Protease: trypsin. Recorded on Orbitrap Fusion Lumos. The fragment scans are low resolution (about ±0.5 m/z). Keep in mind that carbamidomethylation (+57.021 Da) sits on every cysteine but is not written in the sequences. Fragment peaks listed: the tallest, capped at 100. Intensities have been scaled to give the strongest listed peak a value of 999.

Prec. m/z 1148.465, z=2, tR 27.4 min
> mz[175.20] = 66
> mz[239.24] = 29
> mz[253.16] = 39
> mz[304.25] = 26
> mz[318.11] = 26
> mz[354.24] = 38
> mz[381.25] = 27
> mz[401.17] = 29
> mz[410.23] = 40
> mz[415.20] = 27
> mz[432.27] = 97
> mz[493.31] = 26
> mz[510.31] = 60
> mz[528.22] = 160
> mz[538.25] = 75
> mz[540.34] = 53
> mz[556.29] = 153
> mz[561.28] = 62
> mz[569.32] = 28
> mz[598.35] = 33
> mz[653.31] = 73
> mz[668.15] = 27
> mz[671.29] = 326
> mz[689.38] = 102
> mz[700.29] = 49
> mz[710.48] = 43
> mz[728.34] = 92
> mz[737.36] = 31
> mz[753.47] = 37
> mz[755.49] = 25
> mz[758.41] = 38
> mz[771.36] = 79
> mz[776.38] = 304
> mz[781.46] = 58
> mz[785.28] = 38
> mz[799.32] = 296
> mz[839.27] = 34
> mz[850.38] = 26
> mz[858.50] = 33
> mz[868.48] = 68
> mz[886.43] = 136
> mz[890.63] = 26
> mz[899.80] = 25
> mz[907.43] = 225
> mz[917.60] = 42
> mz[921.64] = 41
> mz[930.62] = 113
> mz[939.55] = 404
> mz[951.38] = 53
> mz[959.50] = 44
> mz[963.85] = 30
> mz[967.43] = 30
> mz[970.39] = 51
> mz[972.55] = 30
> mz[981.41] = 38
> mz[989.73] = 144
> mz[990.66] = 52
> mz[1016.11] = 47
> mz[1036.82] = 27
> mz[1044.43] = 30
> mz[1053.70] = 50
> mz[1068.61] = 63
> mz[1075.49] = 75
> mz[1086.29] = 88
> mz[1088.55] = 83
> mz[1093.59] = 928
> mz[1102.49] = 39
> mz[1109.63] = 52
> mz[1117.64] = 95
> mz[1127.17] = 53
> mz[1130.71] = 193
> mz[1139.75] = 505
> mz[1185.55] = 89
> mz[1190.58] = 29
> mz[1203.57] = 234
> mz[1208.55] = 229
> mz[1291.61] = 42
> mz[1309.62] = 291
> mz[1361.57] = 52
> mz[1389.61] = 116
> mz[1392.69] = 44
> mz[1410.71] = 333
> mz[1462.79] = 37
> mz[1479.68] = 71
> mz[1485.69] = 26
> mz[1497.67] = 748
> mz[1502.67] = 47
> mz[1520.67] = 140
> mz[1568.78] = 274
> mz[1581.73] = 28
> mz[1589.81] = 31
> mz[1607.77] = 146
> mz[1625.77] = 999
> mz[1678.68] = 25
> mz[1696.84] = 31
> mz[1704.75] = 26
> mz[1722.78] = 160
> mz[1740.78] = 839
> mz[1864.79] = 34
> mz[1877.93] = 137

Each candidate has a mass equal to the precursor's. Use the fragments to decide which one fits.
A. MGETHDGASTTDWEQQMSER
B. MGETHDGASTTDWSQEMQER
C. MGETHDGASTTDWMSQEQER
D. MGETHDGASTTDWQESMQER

(C)
Matched b and y ions by option: 24 for A, 26 for B, 32 for C and 26 for D.

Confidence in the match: 0.99
Matched peaks:
  1625.77 y14
  1093.59 y8
  1740.78 y15
  1497.67 y12
  1139.75 parent-H2O(2+)
  939.55 y16(2+)
  1410.71 y11
  671.29 b6
  776.38 y6
  799.32 b8
  1309.62 y10
  1568.78 y13
  1203.57 b12
  1208.55 y9
  907.43 y7
  528.22 a5
  1722.78 y15-H2O
  556.29 b5
  1607.77 b15 or y14-H2O
  1520.67 b14
  1877.93 y16
  886.43 b9
  1389.61 b13
  930.62 y16-H2O(2+)
  689.38 y5
  432.27 y3
  728.34 b7
  1185.55 b12-H2O
  1088.55 b11
  771.36 a8
  1075.49 y8-H2O
  538.25 b5-H2O
  653.31 b6-H2O
  1479.68 y12-H2O
  175.20 y1
  561.28 y4
  781.46 b8-H2O
  1361.57 a13
  700.29 a7
  1502.67 b14-H2O
  959.50 a10
  1392.69 y11-H2O
  1291.61 y10-H2O
  758.41 y6-H2O
  1864.79 b17
  858.50 a9
  1589.81 b15-H2O
  1190.58 y9-H2O
  401.17 b4-H2O
  415.20 y3-NH3
  304.25 y2
  318.11 b3